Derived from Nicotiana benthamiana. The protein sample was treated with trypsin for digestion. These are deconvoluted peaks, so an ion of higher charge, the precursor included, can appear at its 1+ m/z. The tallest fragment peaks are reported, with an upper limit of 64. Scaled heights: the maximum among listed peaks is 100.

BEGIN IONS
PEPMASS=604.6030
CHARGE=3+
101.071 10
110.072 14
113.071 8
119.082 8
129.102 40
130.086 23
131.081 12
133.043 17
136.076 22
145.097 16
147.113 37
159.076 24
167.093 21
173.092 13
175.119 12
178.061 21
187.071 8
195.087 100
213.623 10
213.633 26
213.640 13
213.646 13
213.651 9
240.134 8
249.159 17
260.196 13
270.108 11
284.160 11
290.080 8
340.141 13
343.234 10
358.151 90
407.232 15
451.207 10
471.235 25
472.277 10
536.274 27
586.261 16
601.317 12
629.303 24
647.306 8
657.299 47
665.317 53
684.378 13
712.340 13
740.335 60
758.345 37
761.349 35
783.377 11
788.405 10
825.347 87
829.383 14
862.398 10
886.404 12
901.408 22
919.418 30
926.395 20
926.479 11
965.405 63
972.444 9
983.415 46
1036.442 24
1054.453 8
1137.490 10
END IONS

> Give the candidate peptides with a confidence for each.
1. GHYLN[Deamidated]ATAGTC[Carbamidomethyl]EEM[Oxidation]IK | confident, 99%

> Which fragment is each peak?
110.072	immonium H
129.102	y1-H2O
130.086	y1-NH3
131.081	internal-GT-CO
133.043	immonium C(cam)
136.076	immonium Y
145.097	internal-AT-CO
147.113	y1
159.076	internal-GT
167.093	a2
173.092	internal-AT
187.071	internal-N[Deamidated]A
195.087	b2
260.196	y2
290.080	internal-C[Carbamidomethyl]E
340.141	b3-H2O
343.234	y3-CH4SO
358.151	b3
407.232	y3
471.235	b4
472.277	y4-CH4SO
536.274	y4
586.261	b5
601.317	y5-CH4SO
629.303	a6
647.306	y5-H2O
657.299	b6
665.317	y5
740.335	b7-H2O
758.345	b7
761.349	y6-CH4SO
825.347	y6
829.383	b8
862.398	y7-CH4SO
886.404	b9
919.418	y8-CH4SO
926.395	y7
965.405	y8-H2O
983.415	y8
1036.442	y9-H2O
1054.453	y9
1137.490	y10-H2O

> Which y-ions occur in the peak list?
y1, y2, y3, y4, y5, y6, y7, y8 and y9.